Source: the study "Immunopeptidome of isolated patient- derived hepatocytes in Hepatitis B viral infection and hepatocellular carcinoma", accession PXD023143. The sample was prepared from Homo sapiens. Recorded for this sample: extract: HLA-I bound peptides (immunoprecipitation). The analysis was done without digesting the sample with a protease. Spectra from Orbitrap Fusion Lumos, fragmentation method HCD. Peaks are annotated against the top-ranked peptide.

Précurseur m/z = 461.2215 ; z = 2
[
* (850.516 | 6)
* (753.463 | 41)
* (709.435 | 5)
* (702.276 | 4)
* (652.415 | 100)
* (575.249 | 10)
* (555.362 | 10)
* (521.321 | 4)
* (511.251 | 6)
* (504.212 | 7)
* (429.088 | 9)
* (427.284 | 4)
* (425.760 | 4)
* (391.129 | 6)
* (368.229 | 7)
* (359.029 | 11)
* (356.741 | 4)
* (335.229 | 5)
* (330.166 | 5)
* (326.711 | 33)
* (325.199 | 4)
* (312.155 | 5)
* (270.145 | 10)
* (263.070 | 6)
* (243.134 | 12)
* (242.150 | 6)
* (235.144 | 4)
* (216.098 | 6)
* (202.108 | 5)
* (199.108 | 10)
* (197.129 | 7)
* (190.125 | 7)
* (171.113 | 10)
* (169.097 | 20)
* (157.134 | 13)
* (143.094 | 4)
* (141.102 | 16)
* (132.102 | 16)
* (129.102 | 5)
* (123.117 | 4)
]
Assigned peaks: 132.102 = y1; 504.212 = b5; 575.249 = b6; 242.150 = y2-H2O; 243.134 = y2-NH3; 330.166 = y3-NH3; 511.251 = b6-CH4SO; 157.134 = a2
Match: ALM(ox)DGASQL
Assignment confidence: 85%
Modifications: oxidation on M3 | Formula: C37H64N10O15S | Calculated mass: 920.4273 Da | Precursor mass error: +1.2 ppm | Cleavages seen: 3 of 8 | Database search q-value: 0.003 | From protein: Fibrinogen beta chain (FGB, P02675) | Location: 382-390 | Organism: Homo sapiens | Measured neutral mass: 920.428 Da | Order not fixed by the main ion series: A1-G5, S7-Q8